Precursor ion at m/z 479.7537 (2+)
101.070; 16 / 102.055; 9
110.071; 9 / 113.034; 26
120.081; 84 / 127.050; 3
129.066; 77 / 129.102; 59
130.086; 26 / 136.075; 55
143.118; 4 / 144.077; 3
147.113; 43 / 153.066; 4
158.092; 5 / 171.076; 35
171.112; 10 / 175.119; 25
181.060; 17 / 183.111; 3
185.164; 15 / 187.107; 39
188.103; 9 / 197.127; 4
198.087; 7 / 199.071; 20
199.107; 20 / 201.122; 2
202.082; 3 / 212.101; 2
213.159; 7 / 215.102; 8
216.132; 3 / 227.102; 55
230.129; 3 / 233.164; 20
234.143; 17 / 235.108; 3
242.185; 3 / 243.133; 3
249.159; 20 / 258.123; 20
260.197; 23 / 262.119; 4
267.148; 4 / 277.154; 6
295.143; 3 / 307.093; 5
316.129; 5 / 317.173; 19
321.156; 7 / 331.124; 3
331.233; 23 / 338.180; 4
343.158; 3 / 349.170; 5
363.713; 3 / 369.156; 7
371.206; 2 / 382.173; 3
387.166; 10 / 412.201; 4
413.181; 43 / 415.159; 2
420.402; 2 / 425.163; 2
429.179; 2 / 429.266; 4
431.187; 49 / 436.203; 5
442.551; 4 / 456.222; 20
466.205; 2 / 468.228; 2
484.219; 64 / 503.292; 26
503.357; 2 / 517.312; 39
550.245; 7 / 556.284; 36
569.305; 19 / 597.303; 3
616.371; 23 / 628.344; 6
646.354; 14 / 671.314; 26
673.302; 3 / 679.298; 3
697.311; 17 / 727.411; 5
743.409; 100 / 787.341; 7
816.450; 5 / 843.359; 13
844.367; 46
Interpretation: TNPEWALK [confident]
Modified residues: none
Mass error: +0.9 ppm
Bonds covered: 6 of 7
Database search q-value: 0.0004
Interpreted peaks: 147.11 y1, 260.20 y2, 331.23 y3, 517.31 y4, 646.35 y5, 743.41 y6, 129.10 y1-H2O, 130.09 y1-NH3, 242.19 y2-H2O, 628.34 y5-H2O, 198.09 b2-H2O, 199.07 b2-NH3, 295.14 b3-H2O, 425.16 b4-NH3, 188.10 a2, 369.16 int(EWA-H2O), 371.21 int(WAL), 387.17 int(EWA), 413.18 int(PEW), 484.22 int(PEWA), 597.30 int(PEWAL), 102.06 Imm-E
Likely co-fragmented peptide: IFFNSDSK/2 at m/z 479.24, with 234.14 y2, 349.17 y3, 436.20 y4, 550.25 y5, 697.31 y6

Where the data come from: Experimental condition: material: cell pellet. Digestion protease: trypsin. Acquired on Q Exactive.